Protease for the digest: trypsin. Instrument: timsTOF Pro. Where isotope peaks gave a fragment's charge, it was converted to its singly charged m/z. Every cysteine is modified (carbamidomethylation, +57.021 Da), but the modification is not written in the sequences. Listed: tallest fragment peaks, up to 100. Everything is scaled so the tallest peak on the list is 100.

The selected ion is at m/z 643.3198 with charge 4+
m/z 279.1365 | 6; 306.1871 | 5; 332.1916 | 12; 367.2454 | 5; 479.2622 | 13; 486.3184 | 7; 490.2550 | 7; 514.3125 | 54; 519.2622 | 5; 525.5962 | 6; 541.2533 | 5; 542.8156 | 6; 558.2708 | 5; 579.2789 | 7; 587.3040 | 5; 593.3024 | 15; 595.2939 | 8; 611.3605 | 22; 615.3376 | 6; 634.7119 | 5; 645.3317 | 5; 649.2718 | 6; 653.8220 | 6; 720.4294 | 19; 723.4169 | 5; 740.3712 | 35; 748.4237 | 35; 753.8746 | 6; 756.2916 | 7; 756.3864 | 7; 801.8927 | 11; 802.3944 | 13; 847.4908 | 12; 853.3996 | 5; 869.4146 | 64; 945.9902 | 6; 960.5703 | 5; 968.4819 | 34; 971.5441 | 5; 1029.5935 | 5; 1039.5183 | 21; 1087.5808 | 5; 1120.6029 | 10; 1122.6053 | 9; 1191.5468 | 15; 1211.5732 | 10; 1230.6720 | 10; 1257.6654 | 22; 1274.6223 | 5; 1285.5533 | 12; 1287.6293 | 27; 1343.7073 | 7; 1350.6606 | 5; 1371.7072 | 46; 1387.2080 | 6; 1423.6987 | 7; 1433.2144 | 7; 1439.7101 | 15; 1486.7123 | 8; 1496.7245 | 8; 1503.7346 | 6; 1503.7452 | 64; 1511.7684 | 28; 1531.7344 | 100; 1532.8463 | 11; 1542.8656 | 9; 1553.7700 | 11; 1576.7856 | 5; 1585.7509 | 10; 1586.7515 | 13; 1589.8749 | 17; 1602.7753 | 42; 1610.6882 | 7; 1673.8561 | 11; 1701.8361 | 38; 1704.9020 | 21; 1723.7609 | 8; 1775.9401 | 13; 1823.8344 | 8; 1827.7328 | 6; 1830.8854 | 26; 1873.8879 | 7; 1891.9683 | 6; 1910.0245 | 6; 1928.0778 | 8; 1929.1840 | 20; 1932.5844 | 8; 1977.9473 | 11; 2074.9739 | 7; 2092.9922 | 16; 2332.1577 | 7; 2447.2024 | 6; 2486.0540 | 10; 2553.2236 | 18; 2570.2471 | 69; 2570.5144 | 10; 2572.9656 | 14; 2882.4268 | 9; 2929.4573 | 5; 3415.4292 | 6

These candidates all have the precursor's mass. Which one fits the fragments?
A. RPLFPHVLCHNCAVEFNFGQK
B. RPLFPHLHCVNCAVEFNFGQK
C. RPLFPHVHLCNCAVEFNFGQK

Candidate A. Matched b and y ions per candidate: 25 for A, 20 for B and 22 for C.

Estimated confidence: 99%
Peak labels: 1531.7344 = b12+, 2570.2471 = prec+, 869.4146 = y7+, 1503.7452 = a12+, 514.3125 = b4+, 1371.7072 = b11+, 1602.7753 = b13+, 1701.8361 = b14+, 740.3712 = y6+, 748.4237 = b6+, 968.4819 = y8+, 1830.8854 = b15+, 1257.6654 = b10+, 611.3605 = b5+, 1039.5183 = y9+, 720.4294 = a6+, 593.3024 = y5+, 802.3944 = b13++ iso1, 1586.7515 = b13-NH3+ iso1, 479.2622 = y4+, 332.1916 = y3+, 847.4908 = b7+, 1977.9473 = b16+, 1673.8561 = a14+, 801.8927 = b13++, 1120.6029 = b9+, 1585.7509 = b13-NH3+, 1723.7609 = y14+, 2074.9739 = b17-NH3+, 486.3184 = a4+, 1343.7073 = a11+, 1610.6882 = y13+, 960.5703 = b8+, 367.2454 = b3+, 306.1871 = b5++